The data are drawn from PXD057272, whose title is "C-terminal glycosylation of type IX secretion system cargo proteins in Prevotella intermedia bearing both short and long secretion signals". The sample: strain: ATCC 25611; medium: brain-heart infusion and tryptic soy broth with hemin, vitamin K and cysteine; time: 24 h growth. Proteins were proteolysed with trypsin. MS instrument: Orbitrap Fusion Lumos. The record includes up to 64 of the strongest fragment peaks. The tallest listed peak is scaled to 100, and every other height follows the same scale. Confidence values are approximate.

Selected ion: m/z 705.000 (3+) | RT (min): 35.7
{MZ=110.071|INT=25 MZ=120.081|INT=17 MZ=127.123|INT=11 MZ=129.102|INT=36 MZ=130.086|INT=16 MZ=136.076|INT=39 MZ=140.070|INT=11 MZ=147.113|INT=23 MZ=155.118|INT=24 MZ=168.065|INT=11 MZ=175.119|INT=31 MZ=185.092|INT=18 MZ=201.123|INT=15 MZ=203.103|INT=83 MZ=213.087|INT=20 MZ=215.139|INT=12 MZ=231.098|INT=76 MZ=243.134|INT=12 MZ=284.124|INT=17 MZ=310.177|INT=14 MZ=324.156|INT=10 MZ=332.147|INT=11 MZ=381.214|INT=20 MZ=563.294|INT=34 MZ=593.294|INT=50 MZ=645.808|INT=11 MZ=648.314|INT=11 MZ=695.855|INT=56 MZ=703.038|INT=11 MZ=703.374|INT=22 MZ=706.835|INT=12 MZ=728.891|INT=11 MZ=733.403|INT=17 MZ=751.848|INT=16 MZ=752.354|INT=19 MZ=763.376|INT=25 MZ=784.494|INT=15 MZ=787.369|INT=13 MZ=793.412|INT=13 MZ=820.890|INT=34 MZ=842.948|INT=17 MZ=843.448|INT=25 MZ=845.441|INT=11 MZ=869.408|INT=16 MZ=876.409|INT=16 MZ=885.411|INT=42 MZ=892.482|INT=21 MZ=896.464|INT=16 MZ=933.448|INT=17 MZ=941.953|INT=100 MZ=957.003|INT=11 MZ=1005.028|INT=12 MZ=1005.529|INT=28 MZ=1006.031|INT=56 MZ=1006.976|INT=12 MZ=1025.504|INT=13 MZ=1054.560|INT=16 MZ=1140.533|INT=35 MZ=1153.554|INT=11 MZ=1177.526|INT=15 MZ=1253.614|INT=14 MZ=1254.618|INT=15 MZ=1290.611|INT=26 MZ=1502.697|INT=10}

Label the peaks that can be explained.
147.11  y1+ +K
310.18  y2+ +Y
381.21  y3+ +A
593.29  y5+ +PD
706.84  y11++
763.38  y12++ +L
820.89  y13++ +D
885.41  y14++ +E
941.95  y15++ +L
231.10  b2+ +TE
129.10  y1-H2O+
130.09  y1-NH3+
876.41  y14-H2O++
933.45  y15-NH3++
213.09  b2-H2O+
1502.70  b12-H2O+
751.85  b12-H2O++
203.10  a2+
201.12  int LS
215.14  int EL-CO
243.13  int EL
284.12  int PDA
110.07  imm. H
120.08  imm. F
136.08  imm. Y
752.35  b12-H2O++ isotope

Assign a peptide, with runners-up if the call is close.
* TELEDLSFRYEHPDAYK: 99%